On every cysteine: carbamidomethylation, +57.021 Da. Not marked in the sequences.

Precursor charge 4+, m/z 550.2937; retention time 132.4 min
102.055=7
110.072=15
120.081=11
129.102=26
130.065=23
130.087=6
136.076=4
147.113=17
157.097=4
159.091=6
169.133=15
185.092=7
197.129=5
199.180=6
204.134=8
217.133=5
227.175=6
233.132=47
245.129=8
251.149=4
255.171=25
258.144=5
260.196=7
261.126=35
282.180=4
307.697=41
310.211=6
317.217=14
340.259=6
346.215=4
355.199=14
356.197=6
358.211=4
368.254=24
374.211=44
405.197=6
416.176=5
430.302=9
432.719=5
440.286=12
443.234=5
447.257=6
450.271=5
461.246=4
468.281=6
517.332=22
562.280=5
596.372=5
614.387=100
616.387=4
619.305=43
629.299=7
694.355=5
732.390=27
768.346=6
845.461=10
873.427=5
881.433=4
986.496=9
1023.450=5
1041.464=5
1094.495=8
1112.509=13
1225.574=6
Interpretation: M[Oxidation]LISSEDVLHSWAVPSLGLK
ID confidence: 0.90
PTMs: oxidation on M1; Molecular formula: C99H160N24O30S; Calculated monoisotopic mass: 2197.1453 Da; Matched intensity: 59%; Cleavages seen: 9 of 19; Order not fixed by the main ion series: M1-L2, S5-V14
Labelled peaks: imm. E = 102.055; imm. H = 110.072; y1-H2O+ = 129.102; y1-NH3+ = 130.087; y1+ = 147.113; internal PS-CO = 157.097; imm. W = 159.091; internal PS = 185.092; b2-CH4SO+ = 197.129; internal LI-CO = 199.180; internal LI = 227.175; a2+ = 233.132; internal LH = 251.149; internal SLG = 258.144; y2+ = 260.196; b2+ = 261.126; y6++ = 307.697; b3-CH4SO+ = 310.211; y3+ = 317.217; a3+ = 346.215; internal AVPS = 355.199; b3-H2O+ = 356.197; b3+ = 374.211; y4+ = 430.302; b4-H2O+ = 443.234; b4+ = 461.246; internal PSLGL = 468.281; y5+ = 517.332; b10-H2O++ = 562.280; y6-H2O+ = 596.372; y6+ = 614.387

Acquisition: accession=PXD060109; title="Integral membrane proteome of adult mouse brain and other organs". This sample is of Mus musculus origin. Proteins were proteolysed with trypsin.